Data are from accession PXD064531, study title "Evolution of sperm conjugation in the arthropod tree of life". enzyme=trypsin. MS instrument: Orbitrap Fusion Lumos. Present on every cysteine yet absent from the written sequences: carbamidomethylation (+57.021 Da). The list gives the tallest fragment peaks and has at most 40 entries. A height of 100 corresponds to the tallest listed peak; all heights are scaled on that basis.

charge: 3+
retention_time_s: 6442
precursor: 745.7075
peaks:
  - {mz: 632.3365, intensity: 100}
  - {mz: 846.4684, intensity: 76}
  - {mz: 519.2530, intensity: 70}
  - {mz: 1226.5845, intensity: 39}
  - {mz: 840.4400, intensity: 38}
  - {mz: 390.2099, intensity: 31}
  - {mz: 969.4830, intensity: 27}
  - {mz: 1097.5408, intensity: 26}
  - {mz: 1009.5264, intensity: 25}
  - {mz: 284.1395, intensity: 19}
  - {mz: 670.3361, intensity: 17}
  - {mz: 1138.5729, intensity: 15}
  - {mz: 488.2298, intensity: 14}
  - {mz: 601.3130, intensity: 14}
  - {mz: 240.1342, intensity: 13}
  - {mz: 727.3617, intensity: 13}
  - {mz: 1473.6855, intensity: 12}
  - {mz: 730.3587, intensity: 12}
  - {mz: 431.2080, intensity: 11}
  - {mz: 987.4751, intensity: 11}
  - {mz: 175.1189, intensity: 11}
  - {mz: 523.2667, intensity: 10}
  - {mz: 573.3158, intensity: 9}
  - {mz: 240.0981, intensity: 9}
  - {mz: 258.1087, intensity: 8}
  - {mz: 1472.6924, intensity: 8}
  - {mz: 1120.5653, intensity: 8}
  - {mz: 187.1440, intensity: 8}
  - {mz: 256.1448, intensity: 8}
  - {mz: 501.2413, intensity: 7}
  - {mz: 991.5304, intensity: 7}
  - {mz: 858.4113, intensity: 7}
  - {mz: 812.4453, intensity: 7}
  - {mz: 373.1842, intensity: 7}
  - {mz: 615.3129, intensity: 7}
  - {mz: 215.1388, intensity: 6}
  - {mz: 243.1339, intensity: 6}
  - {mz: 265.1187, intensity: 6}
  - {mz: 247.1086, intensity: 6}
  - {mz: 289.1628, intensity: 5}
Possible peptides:
#1 [-17.0265]-QKPWFGIEQEYTLLETNR	99%
PTMs: cyclisation to pyroglutamate on the N-terminus; Theoretical neutral mass: 2234.1008 Da; Error: -0.1 ppm
Peaks accounted for:
m/z 175.1189: y1
m/z 187.1440: internal-TL-CO
m/z 215.1388: internal-TL
m/z 240.0981: internal-EQ-H2O
m/z 240.1342: b2
m/z 243.1339: internal-IE
m/z 247.1086: internal-YT-H2O
m/z 256.1448: internal-PW-CO
m/z 258.1087: internal-EQ
m/z 265.1187: internal-YT
m/z 284.1395: internal-PW
m/z 289.1628: y2
m/z 373.1842: y3-NH3
m/z 390.2099: y3
m/z 431.2080: internal-PWF
m/z 488.2298: internal-PWFG
m/z 501.2413: y4-H2O
m/z 519.2530: y4
m/z 523.2667: b4
m/z 601.3130: internal-PWFGI
m/z 615.3129: y5-NH3
m/z 632.3365: y5
m/z 670.3361: b5
m/z 727.3617: b6
m/z 730.3587: internal-PWFGIE
m/z 812.4453: a7
m/z 840.4400: b7
m/z 846.4684: y7
m/z 969.4830: b8
m/z 991.5304: y8-H2O
m/z 1009.5264: y8
m/z 1097.5408: b9
m/z 1120.5653: y9-H2O
m/z 1138.5729: y9
m/z 1226.5845: b10
m/z 1472.6924: b12-H2O
m/z 1473.6855: b12-H2O isotope